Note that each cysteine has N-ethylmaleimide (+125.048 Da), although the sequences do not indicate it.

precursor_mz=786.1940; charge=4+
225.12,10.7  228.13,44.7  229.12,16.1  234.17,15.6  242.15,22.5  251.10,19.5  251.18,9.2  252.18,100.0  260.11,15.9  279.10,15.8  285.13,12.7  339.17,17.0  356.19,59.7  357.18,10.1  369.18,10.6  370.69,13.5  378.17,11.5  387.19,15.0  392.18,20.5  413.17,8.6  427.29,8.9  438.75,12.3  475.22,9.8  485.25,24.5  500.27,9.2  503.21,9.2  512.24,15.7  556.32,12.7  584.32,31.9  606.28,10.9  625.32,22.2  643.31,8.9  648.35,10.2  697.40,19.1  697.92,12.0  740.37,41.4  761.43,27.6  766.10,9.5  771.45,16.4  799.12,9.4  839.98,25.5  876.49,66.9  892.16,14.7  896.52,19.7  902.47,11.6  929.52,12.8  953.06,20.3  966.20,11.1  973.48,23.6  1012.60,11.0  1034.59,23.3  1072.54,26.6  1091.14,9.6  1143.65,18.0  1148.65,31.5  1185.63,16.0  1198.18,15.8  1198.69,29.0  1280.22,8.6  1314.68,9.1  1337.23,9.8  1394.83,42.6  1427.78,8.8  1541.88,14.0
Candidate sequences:
#1 NLQLDYVDLYLIHFPVSVK(+8.01)PGEEVIPK(+8.01) (confidence 90%)
Formula: C136[13C]12H229N29[15N]4O41; Theoretical neutral mass: 3140.7133 Da; Share of listed intensity explained: 66%; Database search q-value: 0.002; Measured neutral mass: 3140.747 Da; Stretches of unproven order: N1-L2, D5-Y6, P15-V18, P20-I25, P26-K27
What each peak is: y(2)+ = 252.18 | y(8)+ = 876.49 | y(8)++ = 438.75 | y(9)+ = 1012.60 | y(13)+ = 1394.83 | y(13)++ = 697.92 | y(14)+ = 1541.88 | y(14)++ = 771.45 | y(15)++ = 839.98 | y(16)++ = 896.52 | y(17)++ = 953.06 | y(18)++ = 1034.59 | y(19)++ = 1091.14 | y(20)++ = 1148.65 | y(20)+++ = 766.10 | y(21)++ = 1198.18 | y(21)+++ = 799.12 | y(23)++ = 1337.23 | y(24)+++ = 929.52 | b(2)+ = 228.13 | b(3)+ = 356.19 | y(2)-H2O+ = 234.17 | y(7)-H2O+ = 761.43 | b(3)-NH3+ = 339.17 | internal LD = 229.12 | internal LQ = 242.15 | internal DY-CO = 251.10 | internal DY = 279.10 | internal HF = 285.13 | internal QLD = 357.18 | internal DYV = 378.17 | internal LDY = 392.18 | internal PGEE = 413.17 | internal PGEEV = 512.24 | internal PGEEVI = 625.32 | y(21)++ isotope = 1198.69

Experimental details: Digestion protease: trypsin. The instrument was Q Exactive HF, and the fragmentation method was HCD.